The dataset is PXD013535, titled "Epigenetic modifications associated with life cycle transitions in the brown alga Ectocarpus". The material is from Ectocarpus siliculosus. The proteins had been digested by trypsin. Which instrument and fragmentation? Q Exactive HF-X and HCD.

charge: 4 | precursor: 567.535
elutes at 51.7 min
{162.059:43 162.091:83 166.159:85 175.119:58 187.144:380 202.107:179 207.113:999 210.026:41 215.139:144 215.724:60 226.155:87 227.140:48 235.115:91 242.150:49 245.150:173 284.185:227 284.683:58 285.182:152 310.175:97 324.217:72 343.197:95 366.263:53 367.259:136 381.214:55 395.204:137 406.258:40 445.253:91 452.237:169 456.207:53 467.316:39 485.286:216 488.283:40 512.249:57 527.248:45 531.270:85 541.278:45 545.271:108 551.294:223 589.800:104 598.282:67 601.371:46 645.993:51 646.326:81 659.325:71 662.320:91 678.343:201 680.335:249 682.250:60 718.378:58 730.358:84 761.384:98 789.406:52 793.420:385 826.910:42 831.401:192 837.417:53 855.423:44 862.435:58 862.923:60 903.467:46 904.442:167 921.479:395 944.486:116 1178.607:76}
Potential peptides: {"SFPKDDAAKEPHLTAFMAYK": 0.99}
PTMs: none | Calculated monoisotopic mass: 2266.1092 Da | Share of listed intensity explained: 37% | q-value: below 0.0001 | Protein match: Ribosomal protein L3 (Esi_0110_0046, D7FHR5) | Residues: 64-83 | Protein's organism: Ectocarpus siliculosus
Fragment assignments:
mz,ion
310.175,y2
381.214,y3
512.249,y4
659.325,y5
730.358,y6
831.401,y7
944.486,y8
541.278,y9++
1178.607,y10
589.800,y10++
718.378,y12++
789.406,y14++
904.442,y16++
645.993,y17+++
678.343,y18+++
545.271,b10++
662.320,b12++
207.113,a2
456.207,int. PKDD
527.248,int. PKDDA
598.282,int. PKDDAA
646.326,y17+++ iso1
Another precursor seems to contribute: TLQLEGVGYR (2+, m/z 568.31): y1 175.119, b2 215.139, b3 343.197, y3 395.204, y5 551.294, y6 680.335, y7 793.420, y8 921.479